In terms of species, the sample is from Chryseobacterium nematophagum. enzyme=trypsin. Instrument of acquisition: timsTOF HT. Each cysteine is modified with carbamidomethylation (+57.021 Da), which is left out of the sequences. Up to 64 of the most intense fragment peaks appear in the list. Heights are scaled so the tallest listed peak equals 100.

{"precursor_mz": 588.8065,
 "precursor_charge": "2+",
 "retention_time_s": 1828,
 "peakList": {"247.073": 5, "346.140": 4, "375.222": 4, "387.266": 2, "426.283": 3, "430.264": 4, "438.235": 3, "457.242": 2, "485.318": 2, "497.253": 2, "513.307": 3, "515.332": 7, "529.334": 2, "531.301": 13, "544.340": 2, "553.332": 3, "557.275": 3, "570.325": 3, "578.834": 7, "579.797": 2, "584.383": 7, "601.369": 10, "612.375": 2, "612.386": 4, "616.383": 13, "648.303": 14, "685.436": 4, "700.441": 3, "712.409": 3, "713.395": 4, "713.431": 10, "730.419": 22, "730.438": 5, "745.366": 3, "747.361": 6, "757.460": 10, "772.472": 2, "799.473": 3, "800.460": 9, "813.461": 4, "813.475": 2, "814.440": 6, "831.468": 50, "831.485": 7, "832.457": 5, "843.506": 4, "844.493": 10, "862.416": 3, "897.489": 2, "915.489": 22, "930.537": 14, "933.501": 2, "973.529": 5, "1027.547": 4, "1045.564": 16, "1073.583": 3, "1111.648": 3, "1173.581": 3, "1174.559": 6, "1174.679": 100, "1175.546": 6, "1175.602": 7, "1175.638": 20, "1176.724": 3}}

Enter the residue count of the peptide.
Length: 10 residues.

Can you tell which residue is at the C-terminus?
R (arginine).

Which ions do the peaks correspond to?
y3 +LVR (387.27) | y4 +Q (515.33) | y5 +T (616.38) | y6 +N (730.42) | y7 +T (831.47) | y8 +V (930.54) | y9 +D (1045.56) | b2 +MD (247.07) | b3 +V (346.14) | y6-H2O (712.41) | y6-NH3 (713.40) | y7-H2O (813.46) | y7-NH3 (814.44) | y9-H2O (1027.55) | precursor-H2O++ (579.80) | NTQL internal (457.24)

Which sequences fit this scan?
  MDVTNTQLVR, almost certain
Looks chimeric with: SDESGVGGLNLK [z=2] - y6 (601.37) | y8 (757.46) | y9 (844.49) | y10 (973.53)